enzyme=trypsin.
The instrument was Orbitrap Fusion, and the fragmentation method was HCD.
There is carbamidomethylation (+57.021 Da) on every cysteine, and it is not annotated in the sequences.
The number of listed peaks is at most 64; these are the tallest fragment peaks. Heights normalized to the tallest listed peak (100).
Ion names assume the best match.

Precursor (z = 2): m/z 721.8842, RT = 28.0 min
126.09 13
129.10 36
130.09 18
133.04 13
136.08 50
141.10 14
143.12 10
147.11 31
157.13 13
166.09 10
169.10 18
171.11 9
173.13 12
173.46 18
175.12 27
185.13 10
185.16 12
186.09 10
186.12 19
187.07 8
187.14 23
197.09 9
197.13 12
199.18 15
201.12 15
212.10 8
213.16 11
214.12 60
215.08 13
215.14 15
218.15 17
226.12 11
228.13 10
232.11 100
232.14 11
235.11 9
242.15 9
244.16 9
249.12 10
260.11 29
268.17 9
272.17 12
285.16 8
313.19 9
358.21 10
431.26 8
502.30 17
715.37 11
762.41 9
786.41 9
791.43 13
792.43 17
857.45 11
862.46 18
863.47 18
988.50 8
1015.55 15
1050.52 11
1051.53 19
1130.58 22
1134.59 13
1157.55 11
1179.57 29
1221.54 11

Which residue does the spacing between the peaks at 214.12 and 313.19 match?
It works out to 99.07, which fits valine (V) (residue mass 99.07).

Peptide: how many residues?
A total of 14 residues.

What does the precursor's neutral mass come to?
1441.754 Da = 2 × (m/z − 1.00728).

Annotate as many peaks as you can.
y1 147.11; y2 218.15; y4 431.26; y5 502.30; y10 1015.55; y11 1130.58; b2 214.12; b3 313.19; y1-H2O 129.10; y1-NH3 130.09; y2-NH3 201.12; b2-NH3 197.09; a2 186.12; internal ANV 285.16

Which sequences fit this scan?
VNVDGTQNIANVAK (99%)

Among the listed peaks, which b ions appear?
b2 and b3.

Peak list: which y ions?
y1, y2, y4, y5, y10 and y11.

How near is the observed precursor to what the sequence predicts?
Expected m/z 721.8835; deviation +0.9 ppm.